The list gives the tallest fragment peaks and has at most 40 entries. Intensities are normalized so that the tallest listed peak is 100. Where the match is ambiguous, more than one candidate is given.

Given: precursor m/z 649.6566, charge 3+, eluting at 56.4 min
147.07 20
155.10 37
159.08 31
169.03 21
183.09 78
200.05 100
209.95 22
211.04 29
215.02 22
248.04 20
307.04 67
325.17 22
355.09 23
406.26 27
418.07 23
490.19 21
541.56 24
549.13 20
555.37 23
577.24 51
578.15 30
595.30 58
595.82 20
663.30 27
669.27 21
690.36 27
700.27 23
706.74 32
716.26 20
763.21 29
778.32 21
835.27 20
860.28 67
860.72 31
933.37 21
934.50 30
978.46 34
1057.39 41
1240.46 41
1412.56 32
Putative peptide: NLPPLTADFAEDKEVC(+57.02)K, confident, 99%
Modifications: carbamidomethylation on C16
Molecular formula: C85H135N21O29S
Monoisotopic mass: 1945.9455 Da
Intensity explained: 49%
Bond coverage: 11 of 16
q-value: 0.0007
Precursor neutral mass: 1945.948 Da
Termini: one end was not made by the enzyme
Peak labels:
a2: 200.05
y2: 307.04
y15^2+: 860.28
y10: 1240.46
y8: 978.46
y12: 1412.56
y12^2+ or b13^2+: 706.74
y13^2+: 763.21
b2-NH3: 211.04
y5: 663.30
b7-NH3: 690.36
y3: 406.26
y14^3+: 541.56
b3: 325.17
b2-H2O: 209.95
y6: 778.32
y8^2+: 490.19
y1: 147.07

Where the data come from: The protease used was trypsin. The method of fragmentation was HCD. Fragments were measured at unit resolution, so match them within 0.5 m/z.